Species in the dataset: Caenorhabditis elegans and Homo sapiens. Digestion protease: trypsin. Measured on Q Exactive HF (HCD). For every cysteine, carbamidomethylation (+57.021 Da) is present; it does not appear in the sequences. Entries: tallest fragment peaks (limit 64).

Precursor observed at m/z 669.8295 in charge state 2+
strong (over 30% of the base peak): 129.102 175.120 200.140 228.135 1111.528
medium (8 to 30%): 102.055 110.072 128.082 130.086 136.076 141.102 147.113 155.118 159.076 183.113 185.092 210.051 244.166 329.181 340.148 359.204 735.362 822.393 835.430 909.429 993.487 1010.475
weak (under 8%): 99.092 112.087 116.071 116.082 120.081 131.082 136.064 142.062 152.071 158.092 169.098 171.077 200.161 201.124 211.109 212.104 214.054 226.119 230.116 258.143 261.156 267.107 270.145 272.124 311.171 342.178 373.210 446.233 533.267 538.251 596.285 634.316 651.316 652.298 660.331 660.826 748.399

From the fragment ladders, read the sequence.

Precursor neutral mass is 1337.644 Da (m/z 669.8295, charge state 2+).

We read the y series from the C-terminus, starting from water plus a proton (19.018):
y1 175.120: +156.102 = R
y3 359.204: +184.084 = a gap (could be P + S, in either order)
y4 446.233: +87.029 = S
y5 533.267: +87.034 = S
y6 634.316: +101.049 = T
y7 735.362: +101.046 = T
y8 822.393: +87.031 = S
y9 909.429: +87.036 = S
y10 1010.475: +101.046 = T
y11 1111.528: +101.053 = T
Remainder from the last y ion to MH+: 227.12 = a gap (could be A + R, or L/I + N, or Q + V, in either order)

The b-ion series, read from the N-terminus, with a start of 1.007 (one proton):
b2 228.135: +227.128 = a gap (could be A + R, or L/I + N, or Q + V, in either order)
b3 329.181: +101.046 = T

These steps get as far as {227.128}TTSSTTSS{184.084}R, leaving the gaps open.

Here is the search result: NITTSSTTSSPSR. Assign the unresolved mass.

The gap of 227.128 is NI, calculated 227.127.
The gap of 184.084 is PS, calculated 184.085.
Its calculated mass is 1337.642 Da, and the precursor gives 1337.644.

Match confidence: 0.99
Fragment annotation:
112.09	R-NH3 immonium
158.09	y1-NH3
175.12	y1
185.09	int(SP)
200.14	a2
211.11	b2-NH3
228.14	b2
272.12	int(SSP)
311.17	b3-H2O
329.18	b3
342.18	y3-NH3
359.20	y3
446.23	y4
533.27	y5
634.32	y6
660.83	parent-H2O++
735.36	y7
822.39	y8
909.43	y9
1010.48	y10
1111.53	y11